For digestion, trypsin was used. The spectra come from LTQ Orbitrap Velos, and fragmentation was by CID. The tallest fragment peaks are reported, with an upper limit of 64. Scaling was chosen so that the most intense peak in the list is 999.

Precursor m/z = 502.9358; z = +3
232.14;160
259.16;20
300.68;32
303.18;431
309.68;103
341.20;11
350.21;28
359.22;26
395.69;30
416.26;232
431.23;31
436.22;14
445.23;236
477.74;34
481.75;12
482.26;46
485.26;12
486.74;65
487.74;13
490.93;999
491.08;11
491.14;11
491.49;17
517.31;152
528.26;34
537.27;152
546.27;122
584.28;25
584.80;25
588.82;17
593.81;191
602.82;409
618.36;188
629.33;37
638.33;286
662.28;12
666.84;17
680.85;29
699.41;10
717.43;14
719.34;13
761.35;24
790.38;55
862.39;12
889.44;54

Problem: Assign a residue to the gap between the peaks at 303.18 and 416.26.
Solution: Gap of 113.08 observed, consistent with residue mass 113.08 for leucine or isoleucine (L/I).

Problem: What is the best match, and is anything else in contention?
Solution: KMDLSSGAVTTLAGR, 99%

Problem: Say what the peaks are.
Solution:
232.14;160 y2
259.16;20 y5^2+
300.68;32 y6-H2O^2+
303.18;431 y3
309.68;103 y6^2+
341.20;11 n/a
350.21;28 y7-H2O^2+
359.22;26 y7^2+
395.69;30 b8^2+
416.26;232 y4
431.23;31 n/a
436.22;14 b9-H2O^2+
445.23;236 b9^2+
477.74;34 n/a
481.75;12 n/a
482.26;46 n/a
485.26;12 n/a
486.74;65 b10-H2O^2+
487.74;13 n/a
490.93;999 n/a
491.08;11 n/a
491.14;11 n/a
491.49;17 n/a
517.31;152 y5
528.26;34 n/a
537.27;152 b11-H2O^2+
546.27;122 b11^2+
584.28;25 n/a
584.80;25 n/a
588.82;17 n/a
593.81;191 b12-H2O^2+
602.82;409 b12^2+
618.36;188 y6
629.33;37 b13-H2O^2+
638.33;286 b13^2+
662.28;12 n/a
666.84;17 b14^2+
680.85;29 y14-H2O^2+
699.41;10 y7-H2O
717.43;14 n/a
719.34;13 b7
761.35;24 n/a
790.38;55 b8
862.39;12 n/a
889.44;54 b9